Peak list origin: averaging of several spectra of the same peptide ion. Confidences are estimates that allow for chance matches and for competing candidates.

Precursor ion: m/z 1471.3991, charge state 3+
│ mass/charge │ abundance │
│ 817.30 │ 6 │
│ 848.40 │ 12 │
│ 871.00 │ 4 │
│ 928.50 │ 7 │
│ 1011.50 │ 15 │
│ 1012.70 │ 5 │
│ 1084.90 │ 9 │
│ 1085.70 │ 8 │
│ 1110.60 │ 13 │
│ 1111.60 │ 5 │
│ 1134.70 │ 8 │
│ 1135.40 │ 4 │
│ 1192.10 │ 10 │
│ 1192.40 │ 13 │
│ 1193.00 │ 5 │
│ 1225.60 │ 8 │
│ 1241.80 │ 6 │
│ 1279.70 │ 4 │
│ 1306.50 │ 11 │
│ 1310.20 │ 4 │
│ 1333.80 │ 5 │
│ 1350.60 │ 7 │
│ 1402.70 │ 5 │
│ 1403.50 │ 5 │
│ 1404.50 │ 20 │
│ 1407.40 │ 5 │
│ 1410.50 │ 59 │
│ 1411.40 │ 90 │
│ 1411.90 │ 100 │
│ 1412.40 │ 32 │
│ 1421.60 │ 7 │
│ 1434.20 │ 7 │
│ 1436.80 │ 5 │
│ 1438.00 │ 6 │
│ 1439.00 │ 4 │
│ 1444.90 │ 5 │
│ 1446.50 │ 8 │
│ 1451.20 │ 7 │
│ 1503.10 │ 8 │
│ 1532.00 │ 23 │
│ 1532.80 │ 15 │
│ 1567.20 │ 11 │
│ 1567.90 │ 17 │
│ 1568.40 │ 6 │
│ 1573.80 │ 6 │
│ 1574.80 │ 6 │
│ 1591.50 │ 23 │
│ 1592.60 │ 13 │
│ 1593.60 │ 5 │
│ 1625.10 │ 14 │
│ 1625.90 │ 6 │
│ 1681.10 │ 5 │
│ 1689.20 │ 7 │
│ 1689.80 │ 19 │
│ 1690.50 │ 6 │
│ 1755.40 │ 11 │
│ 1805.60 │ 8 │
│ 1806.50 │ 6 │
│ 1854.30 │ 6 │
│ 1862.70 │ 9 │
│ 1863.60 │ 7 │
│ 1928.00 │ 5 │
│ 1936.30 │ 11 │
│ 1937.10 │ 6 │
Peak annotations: y7 at 848.40; y8 +Y at 1011.50; y9 +V at 1110.60; y10 +D at 1225.60; y19^2 at 1084.90; y20^2 +V at 1134.70; y21^2 +D at 1192.40; y23^2 +EV at 1306.50; y25^2 +PI at 1411.40; y27^2 +AL at 1503.10; y28^2 +G at 1532.00; y29^2 +A at 1567.20; y30^2 +D at 1625.10; y31^2 +E at 1689.80; y33^2 +TM at 1805.60; y34^2 +N at 1862.70; y35^2 +F at 1936.30; b12 at 1350.60; b15-18 at 1573.80; y9 13C at 1111.60
Best match: IAPIFFNTMEDAGALPIEVDVSNLNMGDVIDVYPYKGEVR, probability 98%
Modified residues: none | Calculated mass: 4411.1756 Da | Share of listed intensity explained: 38% | Bonds covered: 17 of 39 | Protein: Aconitate hydratase B (acnB, P36683) | Taxon: Escherichia coli

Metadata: The sample was taken from Escherichia coli. These are CID spectra. Fragment tolerance: 0.5 m/z.